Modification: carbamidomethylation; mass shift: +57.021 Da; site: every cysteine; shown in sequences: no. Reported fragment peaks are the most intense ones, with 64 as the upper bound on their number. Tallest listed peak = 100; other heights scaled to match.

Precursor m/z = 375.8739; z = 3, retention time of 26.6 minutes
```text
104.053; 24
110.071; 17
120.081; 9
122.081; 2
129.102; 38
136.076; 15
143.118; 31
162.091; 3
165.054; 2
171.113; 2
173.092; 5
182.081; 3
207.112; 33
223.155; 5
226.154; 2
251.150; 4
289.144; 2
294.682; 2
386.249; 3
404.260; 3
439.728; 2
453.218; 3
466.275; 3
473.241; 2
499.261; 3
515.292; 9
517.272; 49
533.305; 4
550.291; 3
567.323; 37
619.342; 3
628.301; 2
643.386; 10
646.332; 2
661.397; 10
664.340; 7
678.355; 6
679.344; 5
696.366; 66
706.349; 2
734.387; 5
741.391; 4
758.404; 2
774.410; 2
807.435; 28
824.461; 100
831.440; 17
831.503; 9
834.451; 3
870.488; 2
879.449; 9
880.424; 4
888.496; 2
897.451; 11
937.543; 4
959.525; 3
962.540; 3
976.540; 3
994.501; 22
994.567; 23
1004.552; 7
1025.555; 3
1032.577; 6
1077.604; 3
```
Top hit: MGIKETRKY 0.99
PTMs: none
Calculated mass: 1124.6012 Da
Explained intensity: 56%
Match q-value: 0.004
Source protein: Large ribosomal subunit protein uL24m (MRPL24, Q96A35)
Protein positions: 202-210
Measured neutral mass: 1124.600 Da
Stretches of unproven order: R7-K8
Peak identities: 824.461 (y6), 696.366 (y5), 567.323 (y4), 207.112 (b4-NH3++), 143.118 (int GI-CO), 807.435 (y6-NH3), 104.053 (imm. M), 994.567 (y8), 136.076 (imm. Y), 515.292 (int KETR), 678.355 (y5-H2O), 679.344 (y5-NH3), 937.543 (y7), 386.249 (int TRK), 182.081 (y1), 550.291 (y4-NH3), 466.275 (y3), 171.113 (int GI)

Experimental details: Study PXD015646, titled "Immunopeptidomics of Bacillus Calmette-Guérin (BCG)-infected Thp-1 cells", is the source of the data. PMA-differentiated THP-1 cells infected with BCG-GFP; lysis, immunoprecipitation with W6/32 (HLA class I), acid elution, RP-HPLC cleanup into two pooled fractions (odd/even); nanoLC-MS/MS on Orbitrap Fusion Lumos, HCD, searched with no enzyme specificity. Sample conditions: organism: Homo sapiens infected with Mycobacterium bovis BCG; strain: THP-1; material: macrophage-like cells (PMA-differentiated); treatment: infection with BCG-GFP; extract: HLA class I-bound peptides (W6/32 immunoprecipitation); fraction: pooled odd HPLC fractions. The samples were not digested with a protease. Measured on Orbitrap Fusion Lumos.